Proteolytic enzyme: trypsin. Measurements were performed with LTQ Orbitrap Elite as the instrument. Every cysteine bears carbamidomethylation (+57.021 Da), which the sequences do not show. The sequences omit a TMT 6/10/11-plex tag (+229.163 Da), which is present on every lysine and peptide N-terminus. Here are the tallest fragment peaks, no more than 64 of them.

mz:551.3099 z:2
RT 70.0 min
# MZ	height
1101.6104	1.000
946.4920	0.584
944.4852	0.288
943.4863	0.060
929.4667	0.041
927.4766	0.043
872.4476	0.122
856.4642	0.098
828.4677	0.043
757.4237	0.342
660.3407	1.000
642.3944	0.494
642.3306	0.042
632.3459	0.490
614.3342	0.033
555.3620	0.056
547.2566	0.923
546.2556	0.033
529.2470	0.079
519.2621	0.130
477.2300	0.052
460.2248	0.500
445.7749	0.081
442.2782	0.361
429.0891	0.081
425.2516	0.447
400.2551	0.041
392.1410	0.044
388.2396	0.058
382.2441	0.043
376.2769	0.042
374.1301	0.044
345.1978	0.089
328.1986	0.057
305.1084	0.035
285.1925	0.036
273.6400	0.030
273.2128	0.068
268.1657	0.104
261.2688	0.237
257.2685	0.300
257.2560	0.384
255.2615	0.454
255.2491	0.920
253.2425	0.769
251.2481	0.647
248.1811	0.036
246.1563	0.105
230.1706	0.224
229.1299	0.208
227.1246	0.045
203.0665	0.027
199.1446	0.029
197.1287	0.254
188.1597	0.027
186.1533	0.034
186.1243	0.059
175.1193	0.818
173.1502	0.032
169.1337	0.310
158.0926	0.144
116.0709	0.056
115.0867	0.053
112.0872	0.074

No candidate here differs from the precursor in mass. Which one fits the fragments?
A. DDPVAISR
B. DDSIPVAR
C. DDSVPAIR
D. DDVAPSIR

Final answer: B, DDSIPVAR.

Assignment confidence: 99%
What each peak is: 660.3407 is b4, 1101.6104 is precursor, 547.2566 is b3, 175.1193 is y1, 460.2248 is b2, 642.3944 is y6, 632.3459 is a4, 425.2516 is y4-NH3, 442.2782 is y4, 757.4237 is y7, 169.1337 is int PV-CO, 197.1287 is int PV, 230.1706 is intact tag, 229.1299 is y2-NH3, 158.0926 is y1-NH3, 519.2621 is a3, 246.1563 is y2, 268.1657 is int PVA, 856.4642 is b6, 345.1978 is b1, 529.2470 is b3-H2O, 112.0872 is immonium R-NH3, 328.1986 is y3-NH3, 555.3620 is y5, 828.4677 is a6, 642.3306 is b4-H2O, 203.0665 is int DS